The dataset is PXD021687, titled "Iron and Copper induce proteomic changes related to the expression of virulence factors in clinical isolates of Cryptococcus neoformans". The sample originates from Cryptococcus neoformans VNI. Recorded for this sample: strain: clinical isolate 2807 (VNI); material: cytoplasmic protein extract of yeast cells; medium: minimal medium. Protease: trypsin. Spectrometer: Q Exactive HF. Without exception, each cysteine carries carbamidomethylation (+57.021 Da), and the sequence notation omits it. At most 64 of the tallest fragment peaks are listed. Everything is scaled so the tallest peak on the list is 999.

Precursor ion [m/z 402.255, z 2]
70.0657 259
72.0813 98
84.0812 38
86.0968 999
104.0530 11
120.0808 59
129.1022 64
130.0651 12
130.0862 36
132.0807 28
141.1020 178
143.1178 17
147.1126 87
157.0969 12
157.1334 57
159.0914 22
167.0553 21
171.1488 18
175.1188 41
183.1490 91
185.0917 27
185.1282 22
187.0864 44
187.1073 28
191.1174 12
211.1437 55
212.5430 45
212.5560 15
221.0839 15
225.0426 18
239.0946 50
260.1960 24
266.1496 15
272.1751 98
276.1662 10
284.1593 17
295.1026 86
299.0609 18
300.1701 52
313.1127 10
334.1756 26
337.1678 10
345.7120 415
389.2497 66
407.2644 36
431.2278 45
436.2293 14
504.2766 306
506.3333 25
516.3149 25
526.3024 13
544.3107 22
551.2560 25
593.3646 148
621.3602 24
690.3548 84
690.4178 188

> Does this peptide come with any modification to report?
No reportable modification.

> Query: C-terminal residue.
Lysine, i.e. K.

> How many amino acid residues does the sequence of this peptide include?
7 amino acid residues.

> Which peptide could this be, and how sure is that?
LPSVFIK (99%)

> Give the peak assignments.
mz,ion
70.0657,P immonium
72.0813,V immonium
84.0812,K-NH3 immonium
86.0968,L/I immonium
120.0808,F immonium
129.1022,y1-H2O
130.0862,y1-NH3
147.1126,y1
157.0969,internal PS-CO
183.1490,a2
185.0917,internal PS
187.1073,internal SV
211.1437,b2
260.1960,y2
266.1496,internal PSV-H2O
284.1593,internal PSV
334.1756,internal SVF
345.7120,y6++
407.2644,y3
431.2278,internal PSVF
506.3333,y4
516.3149,a5
526.3024,b5-H2O
544.3107,b5
593.3646,y5
690.4178,y6